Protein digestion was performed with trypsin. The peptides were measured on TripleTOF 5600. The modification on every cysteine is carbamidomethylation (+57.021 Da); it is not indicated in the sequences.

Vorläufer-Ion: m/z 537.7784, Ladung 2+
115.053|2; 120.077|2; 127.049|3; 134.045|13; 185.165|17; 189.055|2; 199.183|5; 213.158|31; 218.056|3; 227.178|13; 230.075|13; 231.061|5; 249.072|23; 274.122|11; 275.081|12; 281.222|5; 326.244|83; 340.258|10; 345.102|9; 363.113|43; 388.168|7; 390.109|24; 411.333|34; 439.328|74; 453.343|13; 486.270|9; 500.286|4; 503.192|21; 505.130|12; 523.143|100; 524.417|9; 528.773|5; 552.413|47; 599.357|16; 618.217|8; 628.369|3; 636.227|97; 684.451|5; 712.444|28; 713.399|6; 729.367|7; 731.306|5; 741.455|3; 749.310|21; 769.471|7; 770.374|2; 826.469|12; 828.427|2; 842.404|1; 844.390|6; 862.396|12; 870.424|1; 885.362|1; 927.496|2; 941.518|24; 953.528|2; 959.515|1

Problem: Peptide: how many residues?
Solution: It contains 10 residues.

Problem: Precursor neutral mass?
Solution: M = (m/z − 1.00728) × 2 = 1073.542 Da.

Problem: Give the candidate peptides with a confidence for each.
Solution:
#1 VLLILCGGDD (prob. 0.99)

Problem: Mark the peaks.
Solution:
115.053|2 unassigned; 120.077|2 unassigned; 127.049|3 unassigned; 134.045|13 y1; 185.165|17 a2; 189.055|2 unassigned; 199.183|5 unassigned; 213.158|31 b2; 218.056|3 unassigned; 227.178|13 unassigned; 230.075|13 internal GGD; 231.061|5 y2-H2O; 249.072|23 y2; 274.122|11 internal LC; 275.081|12 internal CGG; 281.222|5 unassigned; 326.244|83 b3; 340.258|10 internal LLI; 345.102|9 y4-H2O; 363.113|43 y4; 388.168|7 internal LCGG; 390.109|24 internal CGGD; 411.333|34 a4; 439.328|74 b4; 453.343|13 internal LLIL; 486.270|9 unassigned; 500.286|4 unassigned; 503.192|21 unassigned; 505.130|12 y5-H2O; 523.143|100 y5; 524.417|9 a5; 528.773|5 p-H2O^2+; 552.413|47 b5; 599.357|16 unassigned; 618.217|8 y6-H2O; 628.369|3 unassigned; 636.227|97 y6; 684.451|5 a6; 712.444|28 b6; 713.399|6 unassigned; 729.367|7 unassigned; 731.306|5 y7-H2O; 741.455|3 unassigned; 749.310|21 y7; 769.471|7 b7; 770.374|2 unassigned; 826.469|12 unassigned; 828.427|2 unassigned; 842.404|1 unassigned; 844.390|6 y8-H2O; 862.396|12 y8; 870.424|1 unassigned; 885.362|1 unassigned; 927.496|2 unassigned; 941.518|24 b9; 953.528|2 unassigned; 959.515|1 unassigned

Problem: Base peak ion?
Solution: That peak, m/z 523.143, is y5: the last 5 residues (CGGDD), charge 1+.